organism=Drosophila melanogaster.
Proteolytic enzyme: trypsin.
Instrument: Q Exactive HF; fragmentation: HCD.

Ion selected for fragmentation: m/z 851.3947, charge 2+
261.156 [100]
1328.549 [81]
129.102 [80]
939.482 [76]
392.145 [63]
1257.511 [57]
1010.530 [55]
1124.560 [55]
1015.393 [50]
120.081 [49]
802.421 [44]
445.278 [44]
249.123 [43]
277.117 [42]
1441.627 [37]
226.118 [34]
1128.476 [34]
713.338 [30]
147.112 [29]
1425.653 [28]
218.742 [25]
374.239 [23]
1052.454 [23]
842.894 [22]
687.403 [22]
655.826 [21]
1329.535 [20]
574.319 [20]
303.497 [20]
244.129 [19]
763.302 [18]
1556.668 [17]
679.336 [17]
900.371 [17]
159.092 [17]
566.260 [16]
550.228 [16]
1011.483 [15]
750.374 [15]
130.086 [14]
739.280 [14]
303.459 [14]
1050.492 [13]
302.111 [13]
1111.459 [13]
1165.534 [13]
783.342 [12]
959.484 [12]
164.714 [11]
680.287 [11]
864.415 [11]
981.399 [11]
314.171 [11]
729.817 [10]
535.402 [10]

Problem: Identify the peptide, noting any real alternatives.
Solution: FEDWNAHDIEALNK [0.99]

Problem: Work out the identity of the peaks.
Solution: imm F at 120.08, y1-H2O at 129.10, y1-NH3 at 130.09, y1 at 147.11, imm W at 159.09, y2-NH3 at 244.13, a2 at 249.12, y2 at 261.16, b2 at 277.12, int(DW) at 302.11, int(IEA) at 314.17, y3 at 374.24, b3 at 392.15, y4 at 445.28, y5 at 574.32, y11(2+) at 655.83, y6 at 687.40, y12(2+) at 713.34, b6 at 763.30, y7 at 802.42, p-NH3(2+) at 842.89, b7 at 900.37, y8 at 939.48, y9 at 1010.53, b8 at 1015.39, b9-NH3 at 1111.46, y10 at 1124.56, b9 at 1128.48, b10 at 1257.51, b11 at 1328.55, y12 at 1425.65, b12 at 1441.63

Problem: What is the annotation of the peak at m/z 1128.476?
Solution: The ion b9 gives the peak at m/z 1128.476; it corresponds to the first 9 residues (FEDWNAHDI), charge 1+.